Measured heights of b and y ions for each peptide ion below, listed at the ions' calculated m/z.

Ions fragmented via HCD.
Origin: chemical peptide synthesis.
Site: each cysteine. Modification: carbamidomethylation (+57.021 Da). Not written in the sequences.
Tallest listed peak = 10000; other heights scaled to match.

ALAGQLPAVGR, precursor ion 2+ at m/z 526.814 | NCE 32
175.12:300 <y1>
185.13:3899 <b2>
232.14:700 <y2>
250.15:300 <y5++>
256.17:800 <b3>
313.19:300 <b4>
331.21:200 <y3>
402.25:300 <y4>
441.25:700 <b5>
499.30:10000 <y5>
554.33:300 <b6>
612.38:3000 <y6>
740.44:1100 <y7>
797.46:4099 <y8>
868.50:5498 <y9>

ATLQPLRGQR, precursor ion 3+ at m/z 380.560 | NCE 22
173.09:1000 <b2>
363.72:3501 <y6++>
427.75:3201 <y7++>
484.29:10000 <y8++>
534.82:2800 <y9++>

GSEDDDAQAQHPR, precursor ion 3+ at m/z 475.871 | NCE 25
145.06:2500 <b2>
175.12:400 <y1>
205.12:100 <y3++>
272.17:2500 <y2>
274.10:300 <b3>
304.67:1100 <y5++>
368.70:900 <y6++>
389.13:300 <b4>
404.21:2100 <y7++>
409.23:1500 <y3>
461.73:2300 <y8++>
519.24:3601 <y9++>
537.29:1000 <y4>
576.76:10000 <y10++>
608.33:1801 <y5>
641.28:7402 <y11++>
736.38:600 <y6>
807.42:300 <y7>

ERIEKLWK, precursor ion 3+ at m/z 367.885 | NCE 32
147.11:5239 <y1>
223.64:952 <y3++>
286.15:7617 <b2>
333.19:10000 <y2>
385.23:2380 <b6++>
399.24:4285 <b3>
446.28:4761 <y3>
478.27:1904 <b7++>
486.80:2380 <y7++>
528.28:6191 <b4>
574.37:1428 <y4>
656.37:6191 <b5>
703.41:476 <y5>
769.46:952 <b6>

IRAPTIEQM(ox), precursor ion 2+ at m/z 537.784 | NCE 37
166.05:10000 <y1>
270.19:1500 <b2>
294.11:800 <y2>
341.23:1200 <b3>
423.15:100 <y3>
539.33:3999 <b5>
652.41:4299 <b6>
781.46:7300 <b7>
909.52:2100 <b8>
961.48:100 <y8>

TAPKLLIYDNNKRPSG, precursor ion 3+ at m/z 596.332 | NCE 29
173.09:3024 <b2>
260.12:1163 <y3>
329.69:233 <y6++>
386.71:1861 <y7++>
416.23:931 <y4>
444.22:931 <y8++>
511.32:465 <b5>
525.75:1861 <y9++>
544.32:698 <y5>
582.29:2325 <y10++>
624.41:931 <b6>
638.84:3489 <y11++>
658.36:698 <y6>
695.38:8376 <y12++>
737.49:698 <b7>
759.43:2791 <y13++>
764.44:465 <b13++>
772.41:1163 <y7>
807.95:10000 <y14++>
887.43:1396 <y8>
1050.50:1396 <y9>
1163.58:698 <y10>
1276.66:465 <y11>

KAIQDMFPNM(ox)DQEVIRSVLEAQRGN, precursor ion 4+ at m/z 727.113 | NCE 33
133.06:3000 <y1>
190.08:1300 <y2>
200.14:600 <b2>
273.14:200 <y5++>
278.66:400 <b5++>
313.22:1700 <b3>
346.18:700 <y3>
394.21:600 <y7++>
417.71:200 <b7++>
441.28:900 <b4>
466.24:300 <b8++>
474.24:1500 <y4>
523.26:300 <b9++>
545.28:4199 <y5>
556.31:4800 <b5>
565.31:1899 <y10++>
596.78:1100 <b10++>
620.98:300 <y16+++>
621.85:2700 <y11++>
658.99:800 <y17+++>
671.38:5601 <y12++>
674.32:4099 <y6>
687.35:6602 <b6>
691.34:9199 <y18+++>
735.90:6899 <y13++>
740.37:700 <y19+++>
787.41:4299 <y7>
799.93:6602 <y14++>
834.42:10000 <b7>
857.45:6899 <y15++>
886.47:300 <y8>
930.97:2000 <y16++>
931.47:2300 <b8>
973.51:500 <y9>
987.99:2400 <y17++>
1010.48:300 <b17++>
1036.51:2500 <y18++>
1045.51:1100 <b9>

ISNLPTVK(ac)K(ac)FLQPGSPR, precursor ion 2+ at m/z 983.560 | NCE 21
175.12:300 <y1>
272.17:1600 <y2>
315.17:1300 <b3>
359.20:300 <y3>
416.23:200 <y4>
428.25:1801 <b4>
513.28:10000 <y5>
641.34:2300 <y6>
725.42:800 <b7>
754.42:800 <y7>
769.94:5098 <y13++>
826.48:800 <y14++>
883.50:300 <y15++>
895.52:600 <b8>
901.49:1300 <y8>
927.02:100 <y16++>
1065.63:700 <b9>
1071.59:1300 <y9>
1212.70:700 <b10>
1241.70:2200 <y10>
1325.78:1300 <b11>
1340.77:400 <y11>
1441.82:200 <y12>
1453.84:4600 <b12>
1538.87:3899 <y13>
1694.95:500 <b15>

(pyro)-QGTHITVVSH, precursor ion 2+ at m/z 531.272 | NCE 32
156.08:10000 <y1>
243.11:5498 <y2>
342.18:1300 <y3>
396.72:1100 <y7++>
407.17:4800 <b4>
441.25:500 <y4>
447.25:200 <y8++>
520.25:3401 <b5>
542.29:2700 <y5>
621.30:1899 <b6>
655.38:1400 <y6>
720.37:2200 <b7>
792.44:100 <y7>
819.44:2100 <b8>
906.47:1200 <b9>

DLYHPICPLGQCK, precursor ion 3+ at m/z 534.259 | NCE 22
147.11:200 <y1>
229.12:3601 <b2>
246.62:100 <y4++>
307.14:500 <y2>
351.68:9302 <y6++>
370.19:300 <b6++>
392.18:100 <b3>
431.70:2100 <y7++>
435.20:300 <y3>
450.21:6099 <b7++>
492.22:9102 <y4>
498.73:2000 <b8++>
529.24:900 <b4>
536.77:800 <y9++>
555.28:500 <b9++>
583.79:200 <b10++>
605.31:2000 <y5>
626.29:100 <b5>
686.83:8599 <y11++>
702.36:10000 <y6>
739.38:2900 <b6>
899.41:3701 <b7>
1072.53:1100 <y9>